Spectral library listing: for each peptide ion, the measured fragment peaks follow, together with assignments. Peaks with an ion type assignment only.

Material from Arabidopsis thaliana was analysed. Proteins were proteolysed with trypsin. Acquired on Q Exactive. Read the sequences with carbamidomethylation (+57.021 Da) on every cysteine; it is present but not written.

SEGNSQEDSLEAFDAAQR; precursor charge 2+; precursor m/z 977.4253
172.072 2 internal-GN
175.119 23 y1
189.087 15 a2
202.082 4 internal-NS
216.098 4 internal-SQ
217.083 25 b2
259.105 11 internal-GNS
274.104 5 b3
286.150 5 y2-NH3
303.179 7 y2
370.134 7 b4-H2O
374.216 18 y3
388.145 5 b4
445.253 100 y4
475.176 7 b5
560.280 33 y5
707.348 34 y6
778.386 73 y7
889.425 11 y8-H2O
907.429 73 y8
1020.514 28 y9
1107.545 64 y10
1222.575 66 y11
1333.599 12 y12-H2O
1351.617 61 y12
1479.679 17 y13
1566.713 20 y14
Probability: 0.99